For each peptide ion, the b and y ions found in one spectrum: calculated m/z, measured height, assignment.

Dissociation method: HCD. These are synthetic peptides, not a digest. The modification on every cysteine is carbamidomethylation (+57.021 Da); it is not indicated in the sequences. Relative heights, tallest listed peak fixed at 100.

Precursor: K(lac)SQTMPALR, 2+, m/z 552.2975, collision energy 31
175.119 48 y1
228.650 5 y4 2+
288.155 43 b2
288.203 8 y2
359.240 15 y3
408.723 1 y7 2+
416.214 23 b3
456.293 100 y4
465.242 1 b8 2+
517.262 17 b4
587.333 39 y5
648.302 6 b5
688.381 81 y6
816.440 95 y7
903.472 90 y8

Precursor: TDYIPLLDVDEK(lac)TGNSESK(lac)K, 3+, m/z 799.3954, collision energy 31
147.113 25 y1
217.082 52 b2
347.229 12 y2
380.145 100 b3
411.204 6 y7 2+
434.261 6 y3
493.229 11 b4
561.786 10 y9 2+
563.304 13 y4
590.282 8 b5
650.336 4 y5
703.366 6 b6
733.354 2 y12 2+
764.378 19 y6
816.450 6 b7
821.400 33 y7
847.410 2 y14 2+
917.441 1 b16 2+
922.448 54 y8
952.478 13 y16 2+
1122.564 14 y9
1125.537 1 b19 2+
1251.606 2 y10
1274.615 2 b11
1366.633 6 y11
1465.702 3 y12
1580.729 3 y13
1693.813 3 y14

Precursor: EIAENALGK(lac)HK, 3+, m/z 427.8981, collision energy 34
147.113 17 y1
243.134 4 b2
271.158 4 y4 2+
284.172 48 y2
327.700 11 y5 2+
363.219 10 y6 2+
420.240 18 y7 2+
484.288 11 y3
484.762 8 y8 2+
520.280 10 y9 2+
541.309 100 y4
557.257 1 b5
654.393 55 y5
725.430 37 y6
839.473 33 y7
968.516 3 y8

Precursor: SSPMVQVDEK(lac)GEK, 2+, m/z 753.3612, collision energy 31
147.113 87 y1
175.071 11 b2
272.124 18 b3
276.155 8 y2
333.177 13 y3
403.165 71 b4
502.233 17 b5
533.293 32 y4
662.336 31 y5
666.329 82 y11 2+
709.845 7 y12 2+
729.360 1 b7
777.362 31 y6
876.431 88 y7
1004.490 80 y8
1103.558 100 y9
1173.546 1 b10
1234.598 17 y10
1331.651 6 y11

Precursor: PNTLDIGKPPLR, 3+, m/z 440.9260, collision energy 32
175.119 64 y1
212.103 18 b2
241.658 25 y4 2+
288.203 1 y2
305.705 1 y5 2+
313.151 37 b3
334.216 5 y6 2+
385.256 34 y3
390.758 2 y7 2+
448.272 11 y8 2+
482.309 100 y4
504.814 7 y9 2+
517.287 1 b10 2+
541.262 17 b5
555.338 18 y10 2+
610.404 5 y5
612.359 15 y11 2+
667.425 22 y6
711.367 2 b7
780.509 4 y7
839.462 5 b8
895.536 5 y8
1008.620 1 y9

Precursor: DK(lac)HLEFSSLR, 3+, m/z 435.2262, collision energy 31
175.119 100 y1
188.121 3 y3 2+
288.203 34 y2
305.171 10 y5 2+
316.150 11 b2
348.172 25 b5 2+
375.235 60 y3
453.209 43 b3
462.267 90 y4
494.764 8 y8 2+
566.293 22 b4
594.822 2 y9 2+
609.336 52 y5
695.336 40 b5
738.378 4 y6
842.404 2 b6

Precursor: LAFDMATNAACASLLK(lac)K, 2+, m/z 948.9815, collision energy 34
147.113 24 y1
185.128 70 b2
332.197 10 b3
347.229 100 y2
447.224 43 b4
460.313 54 y3
573.397 29 y4
578.264 10 b5
649.301 10 b6
660.429 43 y5
731.466 31 y6
750.349 3 b7
935.429 11 b9

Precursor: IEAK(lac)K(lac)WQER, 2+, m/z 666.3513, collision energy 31
175.119 100 y1
243.134 100 b2
304.162 23 y2
314.171 8 b3
409.711 2 y5 2+
432.220 30 y3
509.769 21 y6 2+
514.287 14 b4
545.288 8 y7 2+
618.299 66 y4
714.403 2 b5
818.416 75 y5
900.483 1 b6
1018.532 30 y6
1028.541 2 b7
1157.584 3 b8
1218.611 17 y8

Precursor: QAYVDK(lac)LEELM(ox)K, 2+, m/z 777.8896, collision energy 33
147.113 38 y1
200.103 77 b2
294.148 57 y2
363.166 93 b3
407.232 42 y3
462.235 5 b4
489.762 6 y7 2+
536.275 41 y4
577.262 6 b5
665.317 60 y5
778.401 71 y6
978.518 44 y7
1093.545 100 y8
1192.613 45 y9
1355.676 36 y10
1426.713 5 y11